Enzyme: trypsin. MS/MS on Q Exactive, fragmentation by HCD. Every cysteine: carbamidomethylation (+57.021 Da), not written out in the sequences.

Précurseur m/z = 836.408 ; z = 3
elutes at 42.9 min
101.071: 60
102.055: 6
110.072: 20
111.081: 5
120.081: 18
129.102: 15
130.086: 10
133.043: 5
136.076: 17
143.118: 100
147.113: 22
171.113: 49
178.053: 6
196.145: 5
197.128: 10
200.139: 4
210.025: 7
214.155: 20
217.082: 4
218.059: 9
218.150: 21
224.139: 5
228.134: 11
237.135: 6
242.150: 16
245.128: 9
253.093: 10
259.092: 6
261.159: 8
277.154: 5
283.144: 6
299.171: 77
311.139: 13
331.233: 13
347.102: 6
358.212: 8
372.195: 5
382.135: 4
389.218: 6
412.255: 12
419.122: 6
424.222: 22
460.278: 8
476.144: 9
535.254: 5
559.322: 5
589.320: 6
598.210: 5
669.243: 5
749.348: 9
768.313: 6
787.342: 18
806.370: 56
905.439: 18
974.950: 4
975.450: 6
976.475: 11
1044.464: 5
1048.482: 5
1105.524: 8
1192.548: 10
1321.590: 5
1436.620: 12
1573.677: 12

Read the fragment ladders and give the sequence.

For precursor m/z 836.408 and charge 3+: neutral mass 2506.202 Da.

y ions read from the C-terminal end; the starting point is water plus a proton (19.018):
y1 147.113: +128.095 = K
y2 218.150: +71.037 = A
y3 331.233: +113.083 = L/I
y4 460.278: +129.045 = E
y5 589.320: +129.042 = E
y6 749.348: +160.028 = C(+57.02)
y7 806.370: +57.022 = G
y8 905.439: +99.069 = V
y9 976.475: +71.036 = A
y10 1105.524: +129.049 = E
y11 1192.548: +87.024 = S
y12 1321.590: +129.042 = E
y13 1436.620: +115.030 = D
y14 1573.677: +137.057 = H
Gap from the last y ion to MH+: 933.53 = an unread stretch

The b-ion series, read from the N-terminus, with a start of 1.007 (one proton):
b2 171.113: +170.106 = a gap, perhaps A + V, or G + L/I
b3 299.171: +128.058 = Q
b4 412.255: +113.084 = L/I
b5 559.322: +147.067 = F

Given the precursor mass, the b ion at 559.322 and the y ion at 1573.677 break bonds that are 375.22 apart: an unread stretch

Sequence with mass gaps: <170.106>QLF<375.22>HDESEAVGCEELAK. Mass does not tell L from I, so L stands for either.

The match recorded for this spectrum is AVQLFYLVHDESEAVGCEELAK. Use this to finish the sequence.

- AV: calculated 170.106, observed 170.106
- YLV: calculated 375.216, observed 375.22
Calculated mass 2506.205 Da; observed 2506.202 Da.

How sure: 99%
Labelled peaks:
y1: 147.113
y2: 218.150
y3: 331.233
y4: 460.278
y5: 589.320
y6: 749.348
y7: 806.370
y8: 905.439
y9: 976.475
y10: 1105.524
y11: 1192.548
y12: 1321.590
y13: 1436.620
y14: 1573.677
y14++: 787.342
y17++: 974.950
y18++: 1048.482
b2: 171.113
b3: 299.171
b4: 412.255
b5: 559.322
y1-H2O: 129.102
y1-NH3: 130.086
y2-H2O: 200.139
a2: 143.118
QL-CO internal: 214.155
ES internal: 217.082
GC internal: 218.059
VQ internal: 228.134
VH internal: 237.135
QL internal: 242.150
HD internal: 253.093
EE internal: 259.092
LF internal: 261.159
YL internal: 277.154
FY-CO internal: 283.144
FY internal: 311.139
GCE internal: 347.102
HDE internal: 382.135
QLF internal: 389.218
CEE internal: 419.122
LFY internal: 424.222
GCEE internal: 476.144
imm(Q): 101.071
imm(E): 102.055
imm(H): 110.072
imm(F): 120.081
imm(C(cam)): 133.043
imm(Y): 136.076
y17++ M+1: 975.450